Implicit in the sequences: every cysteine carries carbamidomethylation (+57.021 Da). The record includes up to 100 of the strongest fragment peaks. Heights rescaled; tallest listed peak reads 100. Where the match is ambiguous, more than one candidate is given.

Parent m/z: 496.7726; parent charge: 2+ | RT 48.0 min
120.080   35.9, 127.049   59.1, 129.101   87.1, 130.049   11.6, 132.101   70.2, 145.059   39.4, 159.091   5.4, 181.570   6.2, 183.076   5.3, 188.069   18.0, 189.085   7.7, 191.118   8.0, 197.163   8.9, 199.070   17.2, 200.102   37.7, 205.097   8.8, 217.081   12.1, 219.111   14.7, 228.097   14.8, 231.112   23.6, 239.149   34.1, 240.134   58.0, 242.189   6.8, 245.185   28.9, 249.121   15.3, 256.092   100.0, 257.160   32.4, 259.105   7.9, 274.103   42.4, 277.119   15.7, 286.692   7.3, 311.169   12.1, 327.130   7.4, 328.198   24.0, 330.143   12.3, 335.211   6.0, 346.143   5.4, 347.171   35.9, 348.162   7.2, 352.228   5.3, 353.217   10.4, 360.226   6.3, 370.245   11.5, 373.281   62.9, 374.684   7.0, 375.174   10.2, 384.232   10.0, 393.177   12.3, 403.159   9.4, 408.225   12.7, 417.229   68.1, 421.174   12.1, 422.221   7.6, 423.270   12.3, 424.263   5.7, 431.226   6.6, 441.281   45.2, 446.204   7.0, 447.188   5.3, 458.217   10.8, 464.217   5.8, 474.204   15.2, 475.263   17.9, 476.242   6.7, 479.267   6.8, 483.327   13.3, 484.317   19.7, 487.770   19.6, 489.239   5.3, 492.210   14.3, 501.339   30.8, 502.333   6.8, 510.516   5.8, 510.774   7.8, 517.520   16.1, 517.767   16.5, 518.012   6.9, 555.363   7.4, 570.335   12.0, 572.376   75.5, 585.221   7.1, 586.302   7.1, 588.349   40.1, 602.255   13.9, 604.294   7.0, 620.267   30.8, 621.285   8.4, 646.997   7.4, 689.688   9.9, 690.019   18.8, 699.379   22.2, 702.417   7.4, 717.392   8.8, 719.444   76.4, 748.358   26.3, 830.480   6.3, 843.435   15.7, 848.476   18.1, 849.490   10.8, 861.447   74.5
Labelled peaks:
b3-H2O: 256.092
y6: 719.444
y5: 572.376
b8: 861.447
y1: 132.101
y3: 373.281
b2-H2O: 127.049
int. AQKL: 441.281
b3: 274.103
b2: 145.059
int. AQ: 200.102
Imm-F: 120.080
int. FAQ: 347.171
int. QK: 257.160
b6: 620.267
y4: 501.339
y2: 245.185
b7: 748.358
int. AQK: 328.198
y4-NH3: 484.317
prec-H2O^2+: 487.770
y7: 848.476
int. FAQK: 475.263
int. SE-H2O: 199.070
int. EF: 277.119
b8-H2O: 843.435
int. EF-CO: 249.121
b5-H2O: 474.204
int. FA: 219.111
b5: 492.210
b6-H2O: 602.255
y4-H2O: 483.327
a4: 393.177
int. SE: 217.081
b4: 421.174
int. QKL: 370.245
b4-H2O: 403.159
int. FA-CO: 191.118
int. EF-H2O: 259.105
int. SE-CO: 189.085
b8-H2O^2+: 422.221
y6-NH3: 702.417
y5^2+: 286.692
b7^2+: 374.684
b8^2+: 431.226
y7-H2O: 830.480
y6^2+: 360.226
a5: 464.217
ID: GSEFAQKLL
Confidence in the match: 99%
PTMs: none; Chemical formula: C45H73N11O14; Calculated mass: 991.5338 Da; Precursor mass error: -3.2 ppm; Intensity explained: 63%; Backbone bonds with an ion: 7 of 8; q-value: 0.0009; Protein match: Extracellular glycoprotein lacritin (LACRT, Q9GZZ8); Position in protein: 120-128; Protein's organism: Homo sapiens; Residues the ladder does not order: G1-S2

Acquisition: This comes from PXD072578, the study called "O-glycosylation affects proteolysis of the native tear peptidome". The sample material stems from Homo sapiens. Sample conditions: material: tear fluid; extract: endogenous peptides (10 kDa filtrate). No digest: the peptides were measured without adding a protease. Recorded with HCD fragmentation (instrument: Orbitrap Eclipse).